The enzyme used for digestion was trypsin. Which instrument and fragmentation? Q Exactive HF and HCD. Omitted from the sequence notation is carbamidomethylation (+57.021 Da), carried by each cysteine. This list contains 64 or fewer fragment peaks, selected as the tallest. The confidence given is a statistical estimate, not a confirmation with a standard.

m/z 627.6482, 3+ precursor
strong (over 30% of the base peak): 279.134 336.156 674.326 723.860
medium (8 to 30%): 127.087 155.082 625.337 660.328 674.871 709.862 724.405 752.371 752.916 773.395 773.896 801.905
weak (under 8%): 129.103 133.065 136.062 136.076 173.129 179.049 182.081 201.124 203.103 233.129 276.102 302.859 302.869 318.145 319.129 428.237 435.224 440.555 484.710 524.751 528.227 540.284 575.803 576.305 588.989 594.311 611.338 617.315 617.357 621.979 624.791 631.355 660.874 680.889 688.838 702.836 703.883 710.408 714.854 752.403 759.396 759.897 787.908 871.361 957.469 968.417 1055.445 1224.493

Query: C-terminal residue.
Tyrosine, Y.

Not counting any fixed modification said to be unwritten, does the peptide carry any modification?
Yes, the peptide bears phosphorylation on S5.

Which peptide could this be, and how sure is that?
DRRPS[Phospho]KEVEAVVVGPY (confidence 99%)

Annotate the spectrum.
m/z 127.087: GP-CO internal
m/z 136.076: immonium Y
m/z 155.082: GP internal
m/z 182.081: y1
m/z 279.134: y2
m/z 318.145: y3-H2O
m/z 336.156: y3
m/z 428.237: b3
m/z 435.224: y4
m/z 524.751: b8++
m/z 540.284: b9-H3PO4++
m/z 575.803: b10-H3PO4++
m/z 576.305: b10-H3PO4++ M+1
m/z 594.311: b5-H3PO4
m/z 624.791: b10++
m/z 625.337: b11-H3PO4++
m/z 674.326: b11++
m/z 674.871: b12-H3PO4++
m/z 714.854: b12-H2O++
m/z 723.860: b12++
m/z 724.405: b13-H3PO4++
m/z 752.916: b14-H3PO4++
m/z 773.395: b13++
m/z 773.896: b13++ M+1
m/z 801.905: b14++